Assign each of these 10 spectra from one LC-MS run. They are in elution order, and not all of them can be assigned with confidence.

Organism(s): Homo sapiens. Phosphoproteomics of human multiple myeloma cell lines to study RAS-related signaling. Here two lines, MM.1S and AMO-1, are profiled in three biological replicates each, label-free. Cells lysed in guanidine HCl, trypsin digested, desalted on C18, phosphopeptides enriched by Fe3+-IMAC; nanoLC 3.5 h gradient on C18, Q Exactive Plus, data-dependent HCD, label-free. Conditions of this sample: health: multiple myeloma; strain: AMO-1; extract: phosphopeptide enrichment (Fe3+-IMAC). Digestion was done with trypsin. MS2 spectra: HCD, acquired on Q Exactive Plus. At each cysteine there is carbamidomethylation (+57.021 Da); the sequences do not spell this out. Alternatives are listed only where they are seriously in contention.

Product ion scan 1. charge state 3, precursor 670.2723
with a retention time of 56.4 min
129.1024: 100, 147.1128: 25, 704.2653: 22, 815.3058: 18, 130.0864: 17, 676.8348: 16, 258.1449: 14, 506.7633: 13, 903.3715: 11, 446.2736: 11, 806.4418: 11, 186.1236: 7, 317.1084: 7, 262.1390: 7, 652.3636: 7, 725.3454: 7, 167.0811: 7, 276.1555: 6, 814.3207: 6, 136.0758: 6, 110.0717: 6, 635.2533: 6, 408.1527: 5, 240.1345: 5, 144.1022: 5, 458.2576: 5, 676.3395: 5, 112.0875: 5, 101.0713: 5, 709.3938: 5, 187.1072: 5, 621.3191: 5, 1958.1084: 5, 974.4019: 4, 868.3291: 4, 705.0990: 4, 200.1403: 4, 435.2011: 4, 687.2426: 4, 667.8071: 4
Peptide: TKEYVSNDAAQS(+79.97)DDEEK
Confidence: fairly confident, 90%
Modifications: phosphorylation on S12; Taxon: Homo sapiens
Fragment ions: {"101.0713": "imm Q", "129.1024": "y1-H2O", "130.0864": "y1-NH3", "136.0758": "imm Y", "147.1128": "y1", "258.1449": "y2-H2O", "276.1555": "y2", "317.1084": "int. SND", "621.3191": "b5", "635.2533": "y5", "704.2653": "y6-H3PO4", "903.3715": "y8-H3PO4", "974.4019": "y9-H3PO4"}

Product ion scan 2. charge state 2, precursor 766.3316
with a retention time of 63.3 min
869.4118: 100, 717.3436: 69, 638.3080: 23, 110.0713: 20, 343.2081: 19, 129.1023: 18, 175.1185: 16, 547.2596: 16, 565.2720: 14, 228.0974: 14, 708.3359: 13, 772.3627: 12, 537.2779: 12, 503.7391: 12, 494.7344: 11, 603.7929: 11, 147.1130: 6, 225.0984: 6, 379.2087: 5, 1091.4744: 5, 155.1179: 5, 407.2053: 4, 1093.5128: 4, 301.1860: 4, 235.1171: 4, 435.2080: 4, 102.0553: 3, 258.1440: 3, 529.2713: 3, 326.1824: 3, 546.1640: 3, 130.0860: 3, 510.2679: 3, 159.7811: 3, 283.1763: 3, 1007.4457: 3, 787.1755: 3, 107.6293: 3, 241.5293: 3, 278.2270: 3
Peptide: SAS(+79.97)LSHPGGEGEPAR
Confidence: fairly confident, 95%
Modifications: phosphorylation on S3; Taxon: Homo sapiens
Fragment ions: {"102.0553": "imm E", "110.0713": "imm H", "175.1185": "y1", "225.0984": "int. SH", "228.0974": "b3-H3PO4", "235.1171": "int. HP", "326.1824": "y3-NH3", "343.2081": "y3", "435.2080": "y9++", "494.7344": "y10-H2O++", "503.7391": "y10++", "529.2713": "y5", "547.2596": "y11++", "565.2720": "b6-H3PO4", "603.7929": "y12++", "638.3080": "y13-H3PO4++", "717.3436": "precursor-H3PO4++", "772.3627": "y8", "869.4118": "y9", "1091.4744": "b12-H3PO4", "1093.5128": "y11"}

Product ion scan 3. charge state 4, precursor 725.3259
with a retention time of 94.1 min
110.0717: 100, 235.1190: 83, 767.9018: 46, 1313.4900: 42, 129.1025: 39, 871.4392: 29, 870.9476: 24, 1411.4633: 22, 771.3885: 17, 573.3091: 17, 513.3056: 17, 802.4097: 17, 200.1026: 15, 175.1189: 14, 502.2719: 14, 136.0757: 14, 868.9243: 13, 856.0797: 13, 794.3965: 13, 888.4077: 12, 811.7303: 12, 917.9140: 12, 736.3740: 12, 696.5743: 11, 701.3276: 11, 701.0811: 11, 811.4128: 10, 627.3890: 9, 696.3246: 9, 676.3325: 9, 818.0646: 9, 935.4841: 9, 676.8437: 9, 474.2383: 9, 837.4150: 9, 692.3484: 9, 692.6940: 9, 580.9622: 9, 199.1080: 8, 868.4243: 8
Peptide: HPSS(+79.97)PCSVKHS(+79.97)PTRETLTYAQAQR
Confidence: tentative, 60%
Close rivals: HPS(+79.97)SPCSVKHS(+79.97)PTRETLTYAQAQR (doubtful, 15%); HPSSPCS(+79.97)VKHS(+79.97)PTRETLTYAQAQR (doubtful, 10%)
The fragments leave the site open.
Taxon: Homo sapiens
Fragment ions for the leading candidate: {"110.0717": "imm H", "136.0757": "imm Y", "175.1189": "y1", "199.1080": "int. PT", "200.1026": "int. AQ", "235.1190": "b2", "502.2719": "y4", "573.3091": "y5", "736.3740": "y6", "767.9018": "y13++", "802.4097": "y14-H3PO4++", "837.4150": "y7", "870.9476": "y15-H3PO4++"}

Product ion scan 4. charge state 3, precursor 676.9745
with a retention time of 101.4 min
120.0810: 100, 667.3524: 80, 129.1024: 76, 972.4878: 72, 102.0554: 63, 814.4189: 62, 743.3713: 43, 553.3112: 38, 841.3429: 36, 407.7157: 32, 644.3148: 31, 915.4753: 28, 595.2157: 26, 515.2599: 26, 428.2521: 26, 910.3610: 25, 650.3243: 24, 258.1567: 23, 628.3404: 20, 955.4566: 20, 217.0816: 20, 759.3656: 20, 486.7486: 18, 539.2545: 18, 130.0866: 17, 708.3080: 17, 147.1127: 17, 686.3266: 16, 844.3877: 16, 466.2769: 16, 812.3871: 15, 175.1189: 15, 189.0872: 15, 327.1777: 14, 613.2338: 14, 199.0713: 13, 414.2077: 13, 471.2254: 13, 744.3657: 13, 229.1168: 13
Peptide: RTS(+79.97)STLDSEGTFNSYRK
Confidence: leaning, 65%
Close rivals: RTSS(+79.97)TLDSEGTFNSYRK (doubtful, 25%); RT(+79.97)SSTLDSEGTFNSYRK (doubtful, 5%)
The fragments leave the site open.
Taxon: Homo sapiens
Fragment ions for the leading candidate: {"102.0554": "imm E", "120.0810": "imm F", "129.1024": "y1-H2O", "130.0866": "y1-NH3", "147.1127": "y1", "189.0872": "int. ST", "199.0713": "int. SE-H2O", "217.0816": "int. SE", "229.1168": "int. LD", "258.1567": "b2", "327.1777": "b3-H3PO4", "407.7157": "y6++", "414.2077": "b4-H3PO4", "466.2769": "y3", "486.7486": "y8++", "515.2599": "b5-H3PO4", "553.3112": "y4", "595.2157": "b5-H2O", "613.2338": "b5", "628.3404": "b6-H3PO4", "644.3148": "precursor-H3PO4+++", "650.3243": "y5-NH3", "667.3524": "y5", "708.3080": "b6-H2O", "743.3713": "b7-H3PO4", "759.3656": "y13++", "814.4189": "y6", "841.3429": "b7", "910.3610": "b8-H2O", "915.4753": "y7", "955.4566": "y8-NH3", "972.4878": "y8"}

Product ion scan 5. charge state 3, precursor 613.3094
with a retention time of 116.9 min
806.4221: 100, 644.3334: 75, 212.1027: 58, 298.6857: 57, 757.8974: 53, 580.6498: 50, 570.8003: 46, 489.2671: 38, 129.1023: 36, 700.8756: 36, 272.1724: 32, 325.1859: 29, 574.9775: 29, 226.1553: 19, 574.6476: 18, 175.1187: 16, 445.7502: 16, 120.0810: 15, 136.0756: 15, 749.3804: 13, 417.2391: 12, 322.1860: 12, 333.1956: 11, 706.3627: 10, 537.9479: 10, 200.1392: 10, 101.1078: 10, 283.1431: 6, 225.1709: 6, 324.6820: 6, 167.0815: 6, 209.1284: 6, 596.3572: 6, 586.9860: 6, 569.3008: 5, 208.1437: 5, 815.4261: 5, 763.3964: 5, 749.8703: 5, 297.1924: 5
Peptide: KPNIFYSGPAS(+79.97)PARPR
Confidence: confident, 99%
Modifications: phosphorylation on S11; Taxon: Homo sapiens
Fragment ions: {"101.1078": "a1", "120.0810": "imm F", "136.0756": "imm Y", "175.1187": "y1", "208.1437": "b2-H2O", "209.1284": "b2-NH3", "212.1027": "int. PN", "226.1553": "b2", "272.1724": "y2", "298.6857": "y5++", "322.1860": "b3-H2O", "325.1859": "int. PNI", "333.1956": "y6-H3PO4++", "417.2391": "y8-H3PO4++", "445.7502": "y9-H3PO4++", "489.2671": "y10-H3PO4++", "570.8003": "y11-H3PO4++", "580.6498": "precursor-H3PO4+++", "596.3572": "y5", "644.3334": "y12-H3PO4++", "700.8756": "y13-H3PO4++", "749.8703": "y13++", "757.8974": "y14-H3PO4++", "806.4221": "y15-H3PO4++"}

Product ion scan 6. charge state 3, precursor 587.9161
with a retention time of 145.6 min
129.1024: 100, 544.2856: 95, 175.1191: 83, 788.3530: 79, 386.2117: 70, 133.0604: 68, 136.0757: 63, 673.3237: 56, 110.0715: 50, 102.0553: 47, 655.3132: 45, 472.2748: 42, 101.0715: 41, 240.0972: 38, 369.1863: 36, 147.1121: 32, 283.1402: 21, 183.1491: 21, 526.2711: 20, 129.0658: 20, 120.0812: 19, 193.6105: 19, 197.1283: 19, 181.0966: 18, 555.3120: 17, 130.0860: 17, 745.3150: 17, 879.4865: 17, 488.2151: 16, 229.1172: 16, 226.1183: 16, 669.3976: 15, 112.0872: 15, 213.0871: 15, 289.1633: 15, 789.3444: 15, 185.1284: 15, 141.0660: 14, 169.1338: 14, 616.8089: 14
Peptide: TSS(+79.97)FTEQLDEGTPNR
Confidence: doubtful, 35%
Close rivals: TS(+79.97)SFTEQLDEGTPNR (doubtful, 30%); TSSFT(+79.97)EQLDEGTPNR (doubtful, 15%); T(+79.97)SSFTEQLDEGTPNR (doubtful, 10%)
The fragments leave the site open.
Taxon: Homo sapiens
Fragment ions for the leading candidate: {"101.0715": "imm Q", "102.0553": "imm E", "112.0872": "imm R-NH3", "120.0812": "imm F", "175.1191": "y1", "193.6105": "y3++", "289.1633": "y2", "369.1863": "y3-NH3", "386.2117": "y3", "526.2711": "y5-H2O", "544.2856": "y5", "655.3132": "y6-H2O", "673.3237": "y6", "788.3530": "y7"}

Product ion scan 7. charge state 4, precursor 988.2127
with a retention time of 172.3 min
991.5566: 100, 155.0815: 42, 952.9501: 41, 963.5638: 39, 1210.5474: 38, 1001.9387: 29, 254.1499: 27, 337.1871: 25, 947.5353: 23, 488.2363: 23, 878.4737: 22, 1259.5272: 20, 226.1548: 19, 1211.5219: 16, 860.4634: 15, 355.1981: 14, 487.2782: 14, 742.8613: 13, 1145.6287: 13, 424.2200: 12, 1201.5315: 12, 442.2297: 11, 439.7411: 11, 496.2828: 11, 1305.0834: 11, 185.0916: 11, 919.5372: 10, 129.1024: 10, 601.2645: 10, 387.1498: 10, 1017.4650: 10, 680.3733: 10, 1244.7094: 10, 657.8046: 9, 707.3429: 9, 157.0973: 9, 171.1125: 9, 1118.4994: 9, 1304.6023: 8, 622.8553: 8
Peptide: TPPRDLPTIPGVTSPSSDEPPMEASQSHLRNS(+79.97)PEDK
Confidence: leaning, 65%
Close rivals: TPPRDLPTIPGVTSPSSDEPPMEASQS(+79.97)HLRNSPEDK (doubtful, 15%); TPPRDLPTIPGVTSPSSDEPPMEAS(+79.97)QSHLRNSPEDK (doubtful, 10%)
The fragments leave the site open.
Taxon: Homo sapiens
Fragment ions for the leading candidate: {"129.1024": "y1-H2O", "155.0815": "int. PG", "157.0973": "int. GV", "171.1125": "a2", "185.0916": "int. SP", "254.1499": "int. PGV", "355.1981": "int. PGVT", "387.1498": "int. PSSD", "439.7411": "b8++", "442.2297": "int. PGVTS", "487.2782": "b9-H2O++", "488.2363": "y4", "496.2828": "b9++", "622.8553": "b12++", "680.3733": "b6", "860.4634": "b8-H2O", "878.4737": "b8", "952.9501": "y17-H3PO4++", "963.5638": "a9", "991.5566": "b9", "1001.9387": "y17++", "1017.4650": "y18-H3PO4++", "1118.4994": "y20-H3PO4++", "1145.6287": "b11", "1210.5474": "y22-H3PO4++", "1244.7094": "b12", "1259.5272": "y22++"}

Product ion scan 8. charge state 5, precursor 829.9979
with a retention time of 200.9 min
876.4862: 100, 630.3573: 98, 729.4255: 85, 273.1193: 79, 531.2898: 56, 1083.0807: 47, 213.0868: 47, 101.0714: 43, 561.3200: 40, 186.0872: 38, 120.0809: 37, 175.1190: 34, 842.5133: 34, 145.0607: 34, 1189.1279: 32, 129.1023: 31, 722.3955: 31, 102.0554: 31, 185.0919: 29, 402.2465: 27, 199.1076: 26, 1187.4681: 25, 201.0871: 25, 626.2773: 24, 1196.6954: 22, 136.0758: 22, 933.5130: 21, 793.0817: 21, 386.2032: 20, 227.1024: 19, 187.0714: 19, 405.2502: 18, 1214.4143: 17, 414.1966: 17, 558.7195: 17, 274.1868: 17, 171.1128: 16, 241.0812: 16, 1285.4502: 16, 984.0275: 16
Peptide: EEGSLS(+79.97)DTEADAVSGQLPDPTTNPSAGKDGPSLLVVEQVR
Confidence: tentative, 40%
Close rivals: EEGS(+79.97)LSDTEADAVSGQLPDPTTNPSAGKDGPSLLVVEQVR (doubtful, 30%); EEGSLSDT(+79.97)EADAVSGQLPDPTTNPSAGKDGPSLLVVEQVR (doubtful, 15%)
The fragments leave the site open.
Taxon: Homo sapiens
Fragment ions for the leading candidate: {"101.0714": "imm Q", "102.0554": "a1", "145.0607": "int. GS", "171.1128": "int. AV", "175.1190": "y1", "185.0919": "int. PS", "186.0872": "int. GQ", "187.0714": "int. EG", "199.1076": "int. PT", "201.0871": "int. EA", "213.0868": "int. PD", "241.0812": "b2-H2O", "273.1193": "int. SGQ", "274.1868": "y2", "386.2032": "int. SGQL", "402.2465": "y3", "414.1966": "int. PTTN", "531.2898": "y4", "626.2773": "int. PDPTTN", "630.3573": "y5", "722.3955": "y21+++", "729.4255": "y6", "793.0817": "y23+++", "842.5133": "y7", "876.4862": "y17++", "933.5130": "y18++", "984.0275": "y19++", "1083.0807": "y21++", "1187.4681": "b12-H3PO4", "1189.1279": "y23++", "1196.6954": "y11", "1214.4143": "b11", "1285.4502": "b12"}

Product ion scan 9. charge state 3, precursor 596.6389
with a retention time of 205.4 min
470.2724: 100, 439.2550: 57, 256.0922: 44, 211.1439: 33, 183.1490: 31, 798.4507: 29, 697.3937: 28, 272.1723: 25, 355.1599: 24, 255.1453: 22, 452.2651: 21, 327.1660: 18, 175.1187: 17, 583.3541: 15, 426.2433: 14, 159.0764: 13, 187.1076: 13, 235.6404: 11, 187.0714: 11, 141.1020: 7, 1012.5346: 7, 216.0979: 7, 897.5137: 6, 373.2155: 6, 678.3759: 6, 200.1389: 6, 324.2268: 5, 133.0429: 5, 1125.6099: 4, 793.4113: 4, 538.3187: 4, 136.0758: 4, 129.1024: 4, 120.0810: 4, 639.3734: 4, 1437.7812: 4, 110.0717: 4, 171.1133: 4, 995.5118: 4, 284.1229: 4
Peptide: DAS(+79.97)VPLIDVTNLPTPR
Confidence: confident, 99%
Modifications: phosphorylation on S3; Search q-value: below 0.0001; Taxon: Homo sapiens
Fragment ions: {"159.0764": "a2", "175.1187": "y1", "183.1490": "int. PL-CO", "187.0714": "b2", "211.1439": "int. PL", "216.0979": "int. TN", "235.6404": "y4++", "255.1453": "y2-NH3", "256.0922": "b3-H3PO4", "272.1723": "y2", "324.2268": "int. PLI", "355.1599": "b4-H3PO4", "373.2155": "y3", "439.2550": "int. PLID", "452.2651": "y4-H2O", "470.2724": "y4", "538.3187": "int. PLIDV", "583.3541": "y5", "639.3734": "int. PLIDVT", "678.3759": "b7-H3PO4", "697.3937": "y6", "793.4113": "b8-H3PO4", "798.4507": "y7", "897.5137": "y8", "995.5118": "y9-NH3", "1012.5346": "y9", "1125.6099": "y10"}

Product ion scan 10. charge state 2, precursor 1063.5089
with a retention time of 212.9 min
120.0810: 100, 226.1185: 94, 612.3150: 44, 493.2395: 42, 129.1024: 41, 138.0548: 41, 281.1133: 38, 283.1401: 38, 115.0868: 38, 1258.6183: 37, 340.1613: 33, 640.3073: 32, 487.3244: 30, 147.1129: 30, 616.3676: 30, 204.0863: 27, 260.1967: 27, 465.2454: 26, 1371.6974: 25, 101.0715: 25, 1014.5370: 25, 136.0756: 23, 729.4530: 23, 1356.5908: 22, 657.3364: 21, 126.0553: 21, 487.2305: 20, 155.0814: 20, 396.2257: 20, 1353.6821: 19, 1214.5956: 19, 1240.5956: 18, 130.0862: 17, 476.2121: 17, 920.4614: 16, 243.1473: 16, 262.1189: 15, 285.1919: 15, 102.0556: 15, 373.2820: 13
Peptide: LGPQNFIDETS(+79.97)DIENLLK
Confidence: tentative, 60%
Close rivals: LGPQNFIDET(+79.97)SDIENLLK (doubtful, 35%)
The fragments leave the site open.
Taxon: Homo sapiens
Fragment ions for the leading candidate: {"101.0715": "imm Q", "102.0556": "imm E", "120.0810": "imm F", "129.1024": "y1-H2O", "130.0862": "y1-NH3", "147.1129": "y1", "155.0814": "int. GP", "226.1185": "int. PQ", "260.1967": "y2", "262.1189": "int. NF", "283.1401": "int. GPQ", "340.1613": "int. PQN", "373.2820": "y3", "396.2257": "b4", "487.2305": "int. PQNF", "487.3244": "y4", "493.2395": "b5-NH3", "616.3676": "y5", "640.3073": "b6-NH3", "657.3364": "b6", "729.4530": "y6", "1258.6183": "y11-H3PO4", "1356.5908": "y11", "1371.6974": "y12-H3PO4"}